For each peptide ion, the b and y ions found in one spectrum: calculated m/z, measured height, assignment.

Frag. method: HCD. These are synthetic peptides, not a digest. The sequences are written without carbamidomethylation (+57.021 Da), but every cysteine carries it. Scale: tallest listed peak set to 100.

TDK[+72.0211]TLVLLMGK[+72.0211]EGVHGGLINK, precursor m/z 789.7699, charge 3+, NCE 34
147.113	26	y1
217.082	20	b2
244.166	3	y4^2
261.156	76	y2
369.716	4	y7^2
374.240	20	y3
417.198	96	b3
447.761	5	y9^2
487.324	6	y4
512.283	13	y10^2
518.246	28	b4
544.345	13	y5
601.367	56	y6
612.341	9	y11^2
631.330	16	b5
640.852	41	y12^2
706.372	41	y13^2
730.398	11	b6
738.426	66	y7
762.914	30	y14^2
819.456	27	y15^2
837.494	9	y8
843.482	7	b7
868.990	13	y16^2
894.516	55	y9
925.532	6	y17^2
976.056	7	y18^2
1023.558	63	y10
1223.674	20	y11
1280.696	100	y12
1411.736	61	y13
1524.820	24	y14
1637.904	11	y15
1736.973	3	y16

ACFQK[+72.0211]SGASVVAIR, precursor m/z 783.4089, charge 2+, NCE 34
175.119	46	y1
288.203	7	y2
359.240	15	y3
458.309	8	y4
557.377	7	y5
644.409	14	y6
715.446	9	y7
772.468	46	y8
851.372	8	b7
859.500	100	y9
1059.616	66	y10
1187.674	19	y11
1334.743	17	y12

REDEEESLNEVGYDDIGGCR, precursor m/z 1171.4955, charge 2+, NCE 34
175.119	38	y1
335.150	11	y2
401.178	60	b3
449.193	13	y4
562.277	100	y5
677.304	55	y6
788.306	13	b6
1231.507	17	b10
1665.688	12	b14
1780.714	35	b15

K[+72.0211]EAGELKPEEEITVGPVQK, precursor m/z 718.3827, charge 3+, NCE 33
147.113	10	y1
275.171	20	y2
330.166	56	b2
374.240	4	y3
401.203	33	b3
458.225	5	b4
471.293	29	y4
528.314	90	y5
587.267	12	b5
592.296	2	b10^2
627.382	30	y6
656.817	12	b11^2
663.351	13	y12^2
700.351	12	b6
713.359	2	b12^2
727.398	13	y13^2
728.430	53	y7
763.883	4	b13^2
783.940	3	y14^2
828.446	7	b7
841.514	21	y8
841.928	2	b15^2
876.973	11	y16^2
912.491	28	y17^2
970.557	10	y9
977.012	11	y18^2
1054.542	2	b9
1099.599	16	y10
1183.584	3	b10
1228.642	7	y11
1312.627	14	b11
1325.695	100	y12
1425.711	4	b12
1453.790	6	y13
1526.758	1	b13
1682.848	1	b15

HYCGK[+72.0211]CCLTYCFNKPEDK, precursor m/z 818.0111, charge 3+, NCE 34
147.113	33	y1
262.140	34	y2
301.130	43	b2
488.235	100	y4
518.182	10	b4
519.683	6	b7^2
616.330	25	y5
730.373	21	y6
877.441	29	y7

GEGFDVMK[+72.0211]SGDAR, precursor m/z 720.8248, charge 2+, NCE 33
175.119	19	y1
187.071	29	b2
244.093	32	b3
246.156	74	y2
361.183	4	y3
391.161	3	b4
418.204	12	y4
418.700	2	y7^2
505.237	49	y5
506.188	5	b5
605.257	4	b6
705.353	60	y6
836.393	100	y7
935.461	43	y8
1050.488	67	y9
1197.557	6	y10
1254.578	17	y11

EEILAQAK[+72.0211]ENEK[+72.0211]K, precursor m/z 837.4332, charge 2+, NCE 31
147.113	17	y1
259.092	100	b2
347.229	25	y2
372.177	65	b3
460.240	1	y6^2
476.271	9	y3
485.261	13	b4
495.759	1	y7^2
542.780	1	b9^2
556.298	9	b5
559.788	3	y8^2
590.314	25	y4
595.307	4	y9^2
651.849	2	y10^2
684.356	5	b6
708.391	2	y11^2
719.357	28	y5
919.473	37	y6
955.509	4	b8
990.510	52	y7
1084.552	2	b9
1118.569	34	y8
1189.606	62	y9
1198.595	1	b10
1302.690	25	y10
1327.638	1	b11
1415.774	4	y11
1544.817	1	y12

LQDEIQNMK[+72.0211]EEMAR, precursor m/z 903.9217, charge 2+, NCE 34
175.119	16	y1
242.150	42	b2
246.156	11	y2
357.177	30	b3
377.197	16	y3
486.219	26	b4
506.239	23	y4
599.304	3	b5
635.282	24	y5
727.362	2	b6
835.398	38	y6
966.438	32	y7
972.445	2	b8
1080.481	68	y8
1208.540	100	y9
1321.624	42	y10
1450.667	22	y11
1565.693	58	y12

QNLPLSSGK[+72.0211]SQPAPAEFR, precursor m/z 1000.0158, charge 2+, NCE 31
175.119	16	y1
243.109	78	b2
322.187	26	y2
356.193	60	b3
451.230	7	y3
453.246	4	b4
499.269	2	b9^2
522.267	3	y4
566.330	7	b5
619.320	69	y5
630.323	2	y11^2
653.362	1	b6
690.357	9	y6
717.355	1	y13^2
740.394	3	b7
773.897	1	y14^2
787.410	100	y7
822.423	54	y15^2
839.426	4	b16^2
878.965	16	y16^2
915.468	19	y8
997.531	2	b9
1002.500	31	y9
1084.563	2	b10
1202.616	8	y10
1212.622	4	b11
1259.638	17	y11
1309.675	1	b12
1346.670	19	y12
1380.712	4	b13
1433.702	32	y13
1546.786	4	y14
1548.802	1	b15
1643.839	64	y15
1756.923	4	y16

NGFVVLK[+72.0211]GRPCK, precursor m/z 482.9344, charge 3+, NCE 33
147.113	100	y1
617.319	32	y5
630.361	22	b6
666.876	24	y11^2

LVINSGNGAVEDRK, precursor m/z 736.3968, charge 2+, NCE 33
147.113	3	y1
213.160	76	b2
303.214	26	y2
326.244	8	b3
418.241	17	y3
440.287	3	b4
473.241	2	y9^2
516.757	15	y10^2
527.319	3	b5
547.283	17	y4
573.779	24	y11^2
630.321	35	y12^2
646.352	14	y5
679.855	7	y13^2
717.389	9	y6
774.410	22	y7
888.453	15	y8
945.475	47	y9
1032.507	66	y10
1146.550	100	y11
1259.634	57	y12
1358.702	2	y13